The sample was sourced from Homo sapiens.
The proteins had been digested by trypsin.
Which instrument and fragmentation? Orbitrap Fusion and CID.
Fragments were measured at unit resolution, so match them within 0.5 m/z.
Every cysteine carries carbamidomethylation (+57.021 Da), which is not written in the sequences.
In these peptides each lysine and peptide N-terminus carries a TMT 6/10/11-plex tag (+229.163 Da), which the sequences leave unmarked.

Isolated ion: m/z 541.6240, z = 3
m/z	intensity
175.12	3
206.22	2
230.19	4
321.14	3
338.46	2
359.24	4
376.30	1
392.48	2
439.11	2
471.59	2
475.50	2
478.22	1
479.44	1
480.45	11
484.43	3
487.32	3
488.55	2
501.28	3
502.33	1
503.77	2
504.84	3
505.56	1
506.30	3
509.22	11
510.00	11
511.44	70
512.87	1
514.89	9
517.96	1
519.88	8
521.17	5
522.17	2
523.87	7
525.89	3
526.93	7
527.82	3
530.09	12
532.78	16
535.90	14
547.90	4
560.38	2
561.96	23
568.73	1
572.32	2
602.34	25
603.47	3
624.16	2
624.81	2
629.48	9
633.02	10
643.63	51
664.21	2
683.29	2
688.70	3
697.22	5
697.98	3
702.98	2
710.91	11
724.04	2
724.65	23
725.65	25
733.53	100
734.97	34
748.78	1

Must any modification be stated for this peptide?
No modification to report.

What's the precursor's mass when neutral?
A neutral mass of 1621.850 Da follows from (m/z − 1.00728) × 3.

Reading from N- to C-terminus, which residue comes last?
Arginine, written R.

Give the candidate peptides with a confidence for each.
1. EQDKYYYR (confidence 99%)

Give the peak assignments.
{"511.44": "y_5(2+)", "643.63": "b_6(2+)", "602.34": "b_3", "561.96": "b_5(2+)", "724.65": "b_7(2+)", "535.90": "parent-H2O(3+)", "480.45": "b_4(2+)", "633.02": "y_7(2+)", "359.24": "b_1", "487.32": "b_2", "175.12": "y_1", "603.47": "b_3 isotope", "321.14": "y_2-NH3", "501.28": "y_3"}

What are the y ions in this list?
y1, y3, y5 and y7.

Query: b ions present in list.
b1, b2, b3, b4, b5, b6 and b7.

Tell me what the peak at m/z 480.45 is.
At m/z 480.45 the ion is b_4(2+), which denotes the first 4 residues (EQDK), charge 2+.